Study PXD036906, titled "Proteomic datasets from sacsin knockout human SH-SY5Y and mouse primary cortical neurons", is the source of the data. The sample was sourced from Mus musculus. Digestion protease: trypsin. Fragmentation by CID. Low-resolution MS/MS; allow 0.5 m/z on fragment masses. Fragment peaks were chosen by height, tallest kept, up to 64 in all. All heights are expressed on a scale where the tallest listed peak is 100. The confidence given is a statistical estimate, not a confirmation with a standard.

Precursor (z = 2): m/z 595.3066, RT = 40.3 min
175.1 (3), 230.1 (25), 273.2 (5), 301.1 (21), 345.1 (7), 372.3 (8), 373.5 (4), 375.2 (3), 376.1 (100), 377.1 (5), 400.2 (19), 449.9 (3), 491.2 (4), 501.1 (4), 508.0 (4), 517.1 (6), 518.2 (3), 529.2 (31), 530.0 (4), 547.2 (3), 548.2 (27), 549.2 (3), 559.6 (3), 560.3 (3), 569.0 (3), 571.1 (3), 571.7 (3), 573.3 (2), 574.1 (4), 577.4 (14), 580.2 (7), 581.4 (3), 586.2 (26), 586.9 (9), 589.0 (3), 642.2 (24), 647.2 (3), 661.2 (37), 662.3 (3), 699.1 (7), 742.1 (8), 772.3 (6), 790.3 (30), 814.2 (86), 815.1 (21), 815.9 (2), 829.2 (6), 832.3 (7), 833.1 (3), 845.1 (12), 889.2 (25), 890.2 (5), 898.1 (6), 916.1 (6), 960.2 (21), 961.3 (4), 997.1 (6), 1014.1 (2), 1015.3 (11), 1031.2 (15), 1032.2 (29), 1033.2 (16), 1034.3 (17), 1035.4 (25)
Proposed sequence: [TMT6plex]-DYSFSSVR
Certainty: fairly confident, 90%
Also possible: none found
Chemical formula: C50[13C]4H81N12[15N]O17 | Bonds covered: 5 of 7 | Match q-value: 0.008 | From protein: Tetratricopeptide repeat protein 5 (Ttc5, Q99LG4) | Position in protein: 402-409 | Measured neutral mass: 1188.599 Da
Fragment matches:
* 586.2 = prec-H2O(2+)
* 845.1 = y7
* 1015.3 = b7
* 742.1 = b4
* 345.1 = b1
* 829.2 = b5
* 508.0 = b2
* 175.1 = y1